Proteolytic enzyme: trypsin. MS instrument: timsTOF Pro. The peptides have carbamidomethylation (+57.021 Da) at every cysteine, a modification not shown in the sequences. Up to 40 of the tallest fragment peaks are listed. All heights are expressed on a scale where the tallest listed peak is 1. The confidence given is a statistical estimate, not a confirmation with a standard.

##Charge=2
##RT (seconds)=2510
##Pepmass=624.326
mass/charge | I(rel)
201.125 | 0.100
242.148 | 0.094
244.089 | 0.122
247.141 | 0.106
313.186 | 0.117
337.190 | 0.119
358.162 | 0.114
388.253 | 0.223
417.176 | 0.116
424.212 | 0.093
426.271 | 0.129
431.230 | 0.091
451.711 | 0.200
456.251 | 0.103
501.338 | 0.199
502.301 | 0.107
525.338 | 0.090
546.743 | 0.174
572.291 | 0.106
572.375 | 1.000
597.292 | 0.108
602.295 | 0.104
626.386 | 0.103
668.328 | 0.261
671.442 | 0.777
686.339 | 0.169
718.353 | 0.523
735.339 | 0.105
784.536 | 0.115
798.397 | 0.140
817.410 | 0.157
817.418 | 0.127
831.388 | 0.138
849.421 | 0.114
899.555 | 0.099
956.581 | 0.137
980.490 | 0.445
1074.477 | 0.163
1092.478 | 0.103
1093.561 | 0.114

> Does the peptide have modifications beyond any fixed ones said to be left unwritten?
No, none.

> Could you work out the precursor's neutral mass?
Take the m/z, subtract 1.00728, multiply what remains by 2, and you get 1246.637 Da.

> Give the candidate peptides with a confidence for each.
- GPLYVFFYNK: high

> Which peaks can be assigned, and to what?
718.35 y5 | 980.49 y7 | 817.42 y6 | 1093.56 y8 | 424.21 y3 | 431.23 b4